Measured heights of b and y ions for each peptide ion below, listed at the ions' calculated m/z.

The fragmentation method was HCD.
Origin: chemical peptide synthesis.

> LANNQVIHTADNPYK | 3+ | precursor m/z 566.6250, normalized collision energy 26
147.113,40 y1|185.128,270 b2|299.171,30 b3|407.229,50 y3|413.214,10 b4|473.225,80 y8²⁺|521.272,130 y4|529.767,60 y9²⁺|
541.273,20 b5|579.301,70 y10²⁺|589.302,10 b11²⁺|636.299,20 y5|640.341,20 b6|643.330,80 y11²⁺|646.323,30 b12²⁺|700.352,180 y12²⁺|
707.336,50 y6|757.373,1000 y13²⁺|776.381,20 b14²⁺|792.892,630 y14²⁺|808.384,100 y7|945.442,110 y8|1058.526,70 y9|1157.595,40 y10

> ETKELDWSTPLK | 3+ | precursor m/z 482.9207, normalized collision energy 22
147.113,80 y1|179.128,20 y3²⁺|229.652,50 y4²⁺|260.197,40 y2|273.168,50 y5²⁺|357.250,430 y3|358.677,10 b6²⁺|366.208,270 y6²⁺|
423.721,50 y7²⁺|451.716,20 b7²⁺|458.297,460 y4|488.235,10 b4|495.232,10 b8²⁺|545.329,1000 y5|601.319,20 b5|608.832,90 y10²⁺|
659.356,50 y11²⁺|716.346,130 b6|731.409,310 y6|846.436,50 y7

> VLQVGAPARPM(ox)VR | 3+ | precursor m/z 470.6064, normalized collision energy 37
175.119,565 y1|213.160,413 b2|274.187,87 y2|341.218,239 b3|373.211,43 y6²⁺|421.737,391 y7²⁺|457.255,43 y8²⁺|485.766,1000 y9²⁺|
518.276,109 y4|535.300,783 y10²⁺|599.330,543 y11²⁺|655.872,109 y12²⁺|665.398,65 b7|736.435,22 b8|913.504,22 y8

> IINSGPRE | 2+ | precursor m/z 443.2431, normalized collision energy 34
227.175,110 b2|341.218,20 b3|401.214,40 y3|428.250,10 b4|458.236,110 y4|545.268,180 y5|659.311,1000 y6|772.395,230 y7

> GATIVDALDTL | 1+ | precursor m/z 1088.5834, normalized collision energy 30
230.114,851 b3|343.198,1000 b4|442.266,309 b5|557.293,277 b6|628.330,542 b7|741.414,202 b8

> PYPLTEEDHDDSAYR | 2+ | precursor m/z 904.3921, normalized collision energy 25
175.119,10 y1|261.123,40 b2|471.260,10 b4|496.251,40 y4|669.266,40 y11²⁺|725.808,20 y12²⁺|774.334,1000 y13²⁺|855.866,90 y14²⁺|
863.364,40 y7|978.391,40 y8|1107.434,30 y9|1197.506,10 b10|1236.476,40 y10|1312.533,10 b11|1337.524,50 y11|1547.661,90 y13

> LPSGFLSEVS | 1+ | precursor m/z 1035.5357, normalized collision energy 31
211.144,110 b2|298.176,60 b3|355.198,120 b4|502.266,1000 b5|615.350,460 b6|702.382,110 b7|831.425,390 b8|922.452,140 y9|
930.493,270 b9

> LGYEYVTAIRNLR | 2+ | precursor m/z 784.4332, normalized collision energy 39
171.113,130 b2|175.119,1000 y1|288.203,221 y2|334.176,247 b3|402.246,130 y3|422.262,52 y7²⁺|463.219,169 b4|471.796,52 y8²⁺|
553.327,156 y9²⁺|617.849,78 y10²⁺|699.380,117 y11²⁺|727.891,156 y12²⁺|843.516,143 y7|942.584,91 y8|1105.648,52 y9

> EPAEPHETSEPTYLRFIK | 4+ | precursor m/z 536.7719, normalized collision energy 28
147.113,30 y1|346.543,20 y8³⁺|420.261,10 y6²⁺|519.311,200 y8²⁺|540.951,200 y13³⁺|573.302,1000 y14³⁺|616.316,30 y15³⁺|627.348,20 y10²⁺|
639.995,160 y16³⁺|676.450,20 y5|677.872,60 y11²⁺|742.393,140 y12²⁺|810.923,40 y13²⁺|839.514,40 y6|859.449,40 y14²⁺|940.561,20 y7|
1037.614,30 y8

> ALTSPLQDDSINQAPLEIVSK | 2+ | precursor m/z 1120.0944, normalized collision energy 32
147.113,80 y1|185.128,190 b2|234.145,390 y2|286.176,100 b3|333.213,370 y3|373.208,40 b4|446.297,310 y4|470.261,50 b5|
575.340,130 y5|583.345,50 b6|688.424,30 y6|711.404,40 b7|785.477,1000 y7|826.430,20 b8|828.926,20 y15²⁺|856.514,350 y8|
933.994,200 y17²⁺|941.457,30 b9|977.510,40 y18²⁺|984.572,80 y9|1028.490,30 b10|1098.615,300 y10|1141.573,20 b11|1211.699,70 y11|
1255.616,20 b12|1298.731,120 y12|1383.675,30 b13|1413.758,100 y13|1454.712,40 b14|1528.785,160 y14|1656.844,60 y15|1769.928,30 y16|
1866.981,70 y17

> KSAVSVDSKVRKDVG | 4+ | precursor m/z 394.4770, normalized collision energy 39
175.108,150 y2|216.134,425 b2|287.171,475 b3|296.847,50 y8³⁺|337.203,75 y6²⁺|344.187,25 b7²⁺|386.240,400 b4|397.223,50 y11³⁺|
401.251,300 y7²⁺|418.230,150 y4|444.767,850 y8²⁺|473.272,250 b5|502.280,650 y9²⁺|551.814,50 y10²⁺|574.331,425 y5|595.330,100 y11²⁺|
673.399,1000 y6|680.383,50 y13²⁺|801.494,275 y7|888.526,375 y8|1003.553,375 y9

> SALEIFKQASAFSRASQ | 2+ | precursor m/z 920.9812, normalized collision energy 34
147.076,40 y1|159.076,140 b2|234.108,30 y2|272.160,520 b3|401.203,1000 b4|461.247,40 y4|514.287,200 b5|548.279,150 y5|
590.807,110 y11²⁺|661.356,50 b6|664.341,60 y12²⁺|695.347,110 y6|720.883,40 y13²⁺|766.384,120 y7|768.912,30 b14²⁺|785.405,40 y14²⁺|
804.431,10 b15²⁺|841.947,40 y15²⁺|847.947,20 b16²⁺|853.416,320 y8|917.509,70 b8|924.453,530 y9|988.546,40 b9|1052.512,650 y10|
1180.607,400 y11|1327.675,530 y12|1440.759,140 y13|1569.802,70 y14|1682.886,10 y15

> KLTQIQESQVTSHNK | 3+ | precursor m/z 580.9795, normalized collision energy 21
147.113,60 y1|242.186,120 b2|261.156,160 y2|292.692,30 b5²⁺|293.651,110 y5²⁺|343.185,170 y6²⁺|343.234,60 b3|356.721,70 b6²⁺|
398.215,90 y3|407.214,110 y7²⁺|421.243,160 b7²⁺|450.730,230 y8²⁺|464.759,170 b8²⁺|471.293,90 b4|485.247,240 y4|515.252,80 y9²⁺|
528.788,260 b9²⁺|578.322,350 b10²⁺|579.281,220 y10²⁺|584.377,250 b5|586.294,1000 y5|628.846,140 b11²⁺|635.823,100 y11²⁺|685.363,610 y6|
699.852,60 y12²⁺|712.435,150 b6|740.891,190 b13²⁺|750.376,700 y13²⁺|797.913,100 b14²⁺|806.918,960 y14²⁺|813.421,160 y7|841.478,220 b7|
900.453,150 y8|928.510,110 b8|1029.496,70 y9|1056.568,180 b9

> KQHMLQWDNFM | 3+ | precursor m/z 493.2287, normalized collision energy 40
150.058,1000 y1|257.161,70 b2|263.134,20 b4²⁺|297.127,130 y2|319.676,80 b5²⁺|383.705,170 b6²⁺|394.220,240 b3|476.745,50 b7²⁺|
525.260,190 b4|526.197,10 y4|534.258,140 b8²⁺|591.280,30 b9²⁺|638.344,200 b5|766.403,190 b6|952.482,20 b7|1067.509,50 b8|
1181.552,20 b9